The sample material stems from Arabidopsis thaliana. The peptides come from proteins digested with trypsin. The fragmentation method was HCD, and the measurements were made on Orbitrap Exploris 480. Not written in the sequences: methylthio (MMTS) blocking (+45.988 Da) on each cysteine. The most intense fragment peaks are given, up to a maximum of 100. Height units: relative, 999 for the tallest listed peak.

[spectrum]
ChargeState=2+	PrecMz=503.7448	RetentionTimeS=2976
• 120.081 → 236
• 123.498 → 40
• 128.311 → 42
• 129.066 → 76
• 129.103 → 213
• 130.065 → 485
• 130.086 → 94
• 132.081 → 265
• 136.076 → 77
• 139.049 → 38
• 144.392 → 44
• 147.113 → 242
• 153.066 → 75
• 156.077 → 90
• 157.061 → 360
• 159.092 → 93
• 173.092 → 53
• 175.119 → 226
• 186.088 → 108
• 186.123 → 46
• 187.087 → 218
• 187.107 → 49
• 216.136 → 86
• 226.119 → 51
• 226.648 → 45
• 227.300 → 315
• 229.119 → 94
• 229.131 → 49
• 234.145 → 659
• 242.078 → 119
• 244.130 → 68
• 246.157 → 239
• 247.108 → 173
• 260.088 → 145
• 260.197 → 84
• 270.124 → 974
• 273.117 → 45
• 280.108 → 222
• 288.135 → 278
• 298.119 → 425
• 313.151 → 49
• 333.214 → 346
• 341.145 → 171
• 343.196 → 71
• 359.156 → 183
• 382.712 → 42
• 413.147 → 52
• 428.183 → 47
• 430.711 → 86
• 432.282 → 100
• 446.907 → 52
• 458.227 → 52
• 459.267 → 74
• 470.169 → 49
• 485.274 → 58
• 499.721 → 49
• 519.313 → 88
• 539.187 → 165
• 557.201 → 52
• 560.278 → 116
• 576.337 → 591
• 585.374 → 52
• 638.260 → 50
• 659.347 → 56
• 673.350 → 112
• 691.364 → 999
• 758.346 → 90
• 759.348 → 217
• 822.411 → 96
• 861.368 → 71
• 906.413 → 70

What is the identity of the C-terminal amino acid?
Lysine, written K.

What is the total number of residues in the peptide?
9 residues in total.

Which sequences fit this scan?
EWDGSVVSK
Assignment confidence: 99%

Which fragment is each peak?
y7 691.364
y2 234.145
y6 576.337
b2-H2O 298.119
y3 333.214
a2 288.135
y1 147.113
y1-H2O 129.103
int(DGSV) 359.156
int(DGS) 260.088
int(DGS-H2O) 242.078
y7-H2O 673.350
y4 432.282
y1-NH3 130.086
imm W 159.092
y5 519.313
y8-NH3++ 430.711
y2-H2O 216.136
int(GSVV) 343.196
int(GSV) 244.130
b3-H2O 413.147
b5-H2O 557.201
int(GSV-H2O) 226.119
b4-H2O 470.169